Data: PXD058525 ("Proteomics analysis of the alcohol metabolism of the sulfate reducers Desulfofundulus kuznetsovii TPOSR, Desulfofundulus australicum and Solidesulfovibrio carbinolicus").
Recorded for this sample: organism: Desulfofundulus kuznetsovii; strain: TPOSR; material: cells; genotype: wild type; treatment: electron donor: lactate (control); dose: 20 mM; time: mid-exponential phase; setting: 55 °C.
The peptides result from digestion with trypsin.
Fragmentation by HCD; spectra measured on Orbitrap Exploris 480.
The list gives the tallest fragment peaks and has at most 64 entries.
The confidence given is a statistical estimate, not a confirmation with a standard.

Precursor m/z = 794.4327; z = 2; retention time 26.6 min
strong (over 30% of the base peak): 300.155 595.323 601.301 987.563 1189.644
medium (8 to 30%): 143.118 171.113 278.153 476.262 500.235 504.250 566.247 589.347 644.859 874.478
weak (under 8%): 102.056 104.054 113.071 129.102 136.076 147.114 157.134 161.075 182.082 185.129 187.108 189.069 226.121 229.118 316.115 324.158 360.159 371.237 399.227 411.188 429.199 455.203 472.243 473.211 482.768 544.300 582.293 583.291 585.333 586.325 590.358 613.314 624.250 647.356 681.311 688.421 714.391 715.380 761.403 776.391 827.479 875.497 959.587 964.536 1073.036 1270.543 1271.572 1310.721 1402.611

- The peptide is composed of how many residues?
  Length: 14 residues.

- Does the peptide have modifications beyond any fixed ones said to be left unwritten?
  No, nothing to report.

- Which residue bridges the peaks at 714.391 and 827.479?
  The difference is 113.088, which corresponds to leucine or isoleucine (L/I), residue mass 113.084.

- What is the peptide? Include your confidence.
  GLEVPQHLIPPEMK, 99%

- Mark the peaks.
  y5 (601.301) | b9 (987.563) | y10 (1189.644) | y10^2 (595.323) | b3 (300.155) | int. PQHLI (589.347) | b2 (171.113) | b8 (874.478) | y11^2 (644.859) | y2 (278.153) | a2 (143.118) | y4 (504.250) | int. PQHL (476.262) | y8 (964.536) | y1-H2O (129.102) | y6 (714.391) | y5-H2O (583.291) | y7 (827.479) | b4 (399.227) | y8^2 (482.768) | y1 (147.114) | b12-NH3^2 (647.356) | b7 (761.403) | b12 (1310.721) | imm E (102.056) | imm M (104.054) | int. PQ (226.121) | y10-H2O^2 (586.325) | int. PPE (324.158) | int. EV (229.118)

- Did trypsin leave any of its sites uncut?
  Zero.

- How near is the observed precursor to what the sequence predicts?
  Referenced to the computed m/z of 794.4318, the error is +1.1 ppm.